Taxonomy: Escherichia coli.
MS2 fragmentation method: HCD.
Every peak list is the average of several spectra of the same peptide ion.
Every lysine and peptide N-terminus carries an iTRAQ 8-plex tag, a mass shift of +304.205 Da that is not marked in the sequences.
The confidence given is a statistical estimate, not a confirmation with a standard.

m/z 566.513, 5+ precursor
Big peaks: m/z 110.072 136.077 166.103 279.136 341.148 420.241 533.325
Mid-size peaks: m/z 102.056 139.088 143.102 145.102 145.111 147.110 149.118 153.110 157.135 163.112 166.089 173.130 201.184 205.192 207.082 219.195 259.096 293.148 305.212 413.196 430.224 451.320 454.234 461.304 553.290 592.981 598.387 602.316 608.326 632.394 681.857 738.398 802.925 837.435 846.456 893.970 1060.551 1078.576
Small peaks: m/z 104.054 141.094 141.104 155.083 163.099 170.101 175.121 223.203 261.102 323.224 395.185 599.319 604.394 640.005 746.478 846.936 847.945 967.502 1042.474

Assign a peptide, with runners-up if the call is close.
DLVVDMTHFIESLEAIKPY (99%)

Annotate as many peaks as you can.
- imm. E, 102.056
- imm. M, 104.054
- imm. H, 110.072
- imm. Y, 136.077
- y2+, 279.136
- whole tag, 305.212
- b1+, 420.241
- b2+, 533.325
- b8-H2O++, 599.319
- a3+, 604.394
- b8++, 608.326
- b3+, 632.394
- b9++, 681.857
- b10++, 738.398
- int EAIK, 746.478
- b11++, 802.925
- b12-H2O++, 837.435
- b13-H2O++, 893.970
- b14++, 967.502
- b7+, 1078.576

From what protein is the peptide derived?
Fumarate reductase iron-sulfur subunit (frdB, P0AC47), residues 102 to 120.

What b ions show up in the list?
b1, b2, b3, b7, b8, b9, b10, b11 and b14.

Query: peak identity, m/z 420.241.
The peak at m/z 420.241 is b1+: the first residue (D), charge 1+.